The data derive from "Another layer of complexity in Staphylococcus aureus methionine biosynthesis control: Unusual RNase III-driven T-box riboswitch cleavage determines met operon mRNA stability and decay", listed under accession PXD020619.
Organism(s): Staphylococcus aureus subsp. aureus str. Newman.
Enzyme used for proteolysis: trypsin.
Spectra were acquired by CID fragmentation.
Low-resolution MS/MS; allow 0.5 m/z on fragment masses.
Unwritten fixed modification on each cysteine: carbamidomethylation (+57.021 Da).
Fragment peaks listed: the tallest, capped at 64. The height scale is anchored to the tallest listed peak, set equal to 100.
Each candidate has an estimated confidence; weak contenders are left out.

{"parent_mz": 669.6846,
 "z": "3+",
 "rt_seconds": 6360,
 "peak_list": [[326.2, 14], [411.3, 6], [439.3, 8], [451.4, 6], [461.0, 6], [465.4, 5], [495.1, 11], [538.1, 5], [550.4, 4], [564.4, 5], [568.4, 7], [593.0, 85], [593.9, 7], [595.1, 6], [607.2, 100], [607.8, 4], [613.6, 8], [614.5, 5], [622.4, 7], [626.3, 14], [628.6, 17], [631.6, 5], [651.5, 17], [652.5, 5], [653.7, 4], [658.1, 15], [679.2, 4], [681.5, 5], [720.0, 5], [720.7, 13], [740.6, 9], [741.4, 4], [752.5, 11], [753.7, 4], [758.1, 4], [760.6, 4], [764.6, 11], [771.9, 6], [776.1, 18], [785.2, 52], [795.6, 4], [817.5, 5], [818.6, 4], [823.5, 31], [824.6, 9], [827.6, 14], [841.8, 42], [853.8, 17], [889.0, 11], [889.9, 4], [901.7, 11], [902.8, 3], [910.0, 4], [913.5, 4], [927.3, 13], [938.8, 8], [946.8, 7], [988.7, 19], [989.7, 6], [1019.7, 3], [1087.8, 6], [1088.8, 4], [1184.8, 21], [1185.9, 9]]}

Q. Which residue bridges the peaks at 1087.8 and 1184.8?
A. The distance between the peaks is 97.0, which fits the residue mass of proline (P), 97.1.

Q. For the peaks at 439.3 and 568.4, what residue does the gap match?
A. Between the peaks lies a gap of 129.1, matching glutamate (E), for which the residue mass is 129.0.

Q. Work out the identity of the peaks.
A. 465.4 = y3+ | 651.5 = y4+ | 764.6 = y5+ | 901.7 = y6+ | 451.4 = y6++ | 988.7 = y7+ | 495.1 = y7++ | 1087.8 = y8+ | 1184.8 = y9+ | 593.0 = y9++ | 628.6 = y10++ | 720.7 = y12++ | 785.2 = y13++ | 841.8 = y14++ | 607.2 = y15+++ | 938.8 = y16++ | 626.3 = y16+++ | 439.3 = b4+ | 568.4 = b5+ | 681.5 = b6+ | 752.5 = b7+ | 823.5 = b8+ | 461.0 = b9++ | 1019.7 = b10+ | 622.4 = b12++ | 679.2 = b13++ | 853.8 = b15++ | 927.3 = b16++ | 776.1 = y13-H2O++ | 550.4 = b5-H2O+ | 411.3 = a4+ | 326.2 = b3+ or y4++ | 652.5 = y4+ isotope | 753.7 = b7+ isotope | 824.6 = b8+ isotope | 902.8 = y6+ isotope | 989.7 = y7+ isotope | 1185.9 = y9+ isotope

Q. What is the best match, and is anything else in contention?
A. MGHIELAAPVSHIWYFK(+8), probability 0.99

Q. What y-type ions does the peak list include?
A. y3, y4, y5, y6, y7, y8, y9, y10, y12, y13, y14, y15 and y16.

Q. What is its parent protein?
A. DNA-directed RNA polymerase subunit beta' (rpoC, P0C1T4), residues 92 to 108; it is shared, with other genes numbering 2.

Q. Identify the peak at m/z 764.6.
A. The peak at m/z 764.6 comes from y5+, that is, the last 5 residues (IWYFK), charge 1+.

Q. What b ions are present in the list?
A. b4, b5, b6, b7, b8, b9, b10, b12, b13, b15 and b16.